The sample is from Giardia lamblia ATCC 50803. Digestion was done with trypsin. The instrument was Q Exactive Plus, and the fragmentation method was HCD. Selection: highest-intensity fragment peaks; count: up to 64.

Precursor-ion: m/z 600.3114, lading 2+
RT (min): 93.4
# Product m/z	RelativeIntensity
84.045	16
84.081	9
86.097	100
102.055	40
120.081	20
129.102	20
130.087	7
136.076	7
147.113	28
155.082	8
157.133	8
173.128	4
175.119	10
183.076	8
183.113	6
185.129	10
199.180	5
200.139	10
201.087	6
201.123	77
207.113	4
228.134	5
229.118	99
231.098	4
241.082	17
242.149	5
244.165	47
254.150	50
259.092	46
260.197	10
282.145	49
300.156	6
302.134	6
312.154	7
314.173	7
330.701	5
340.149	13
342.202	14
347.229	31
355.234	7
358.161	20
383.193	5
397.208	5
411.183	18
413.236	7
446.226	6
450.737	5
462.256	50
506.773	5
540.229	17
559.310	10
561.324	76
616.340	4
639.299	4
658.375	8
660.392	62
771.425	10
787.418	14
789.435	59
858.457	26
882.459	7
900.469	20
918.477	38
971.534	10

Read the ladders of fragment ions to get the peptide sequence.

Precursor record: m/z 600.3114 | charge 2+ | neutral mass 1198.608 Da.

y ions, from the C-terminus, starting at water plus a proton (19.018):
y1 147.113: +128.095 = K
y2 260.197: +113.084 = L/I
y3 347.229: +87.032 = S
y4 462.256: +115.027 = D
y5 561.324: +99.068 = V
y6 660.392: +99.068 = V
y7 789.435: +129.043 = E
y8 918.477: +129.042 = E
Final y -> MH+: 281.14 = a gap, not read here

b ions: N-terminus first, starting mass one proton (1.007):
b(n) 183.076: +182.069 = a gap, not read here
b(n) 282.145: +99.069 = V
b(n) 411.183: +129.038 = E
b(n) 540.229: +129.046 = E
b(n) 639.299: +99.070 = V

These singly charged ions give only part of the sequence: [182.069]VEEVVDSLK. Each L may be isoleucine.

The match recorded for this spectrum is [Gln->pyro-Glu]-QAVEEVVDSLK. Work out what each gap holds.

[Gln->pyro-Glu]-QA accounts for the 182.069 gap (calc. 182.069).
The peptide's calculated mass is 1198.608 Da.

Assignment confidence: very high
Ion assignments: 84.045 (a_1); 84.081 (immonium K-NH3); 86.097 (immonium L/I); 102.055 (immonium E); 129.102 (y_1-H2O); 130.087 (y_1-NH3); 147.113 (y_1); 155.082 (a_2); 173.128 (SL-CO internal); 183.076 (b_2); 183.113 (SL-H2O internal); 201.123 (SL internal); 229.118 (VE internal); 231.098 (EE-CO internal); 241.082 (EE-H2O internal); 254.150 (a_3); 259.092 (EE internal); 260.197 (y_2); 282.145 (b_3); 300.156 (AVE internal); 302.134 (VDS internal); 314.173 (VVD internal); 330.701 (y_6²⁺); 340.149 (VEE-H2O internal); 347.229 (y_3); 358.161 (VEE internal); 383.193 (a_4); 411.183 (b_4); 450.737 (y_8-H2O²⁺); 462.256 (y_4); 540.229 (b_5); 561.324 (y_5); 639.299 (b_6); 660.392 (y_6); 771.425 (y_7-H2O); 789.435 (y_7); 900.469 (y_8-H2O); 918.477 (y_8)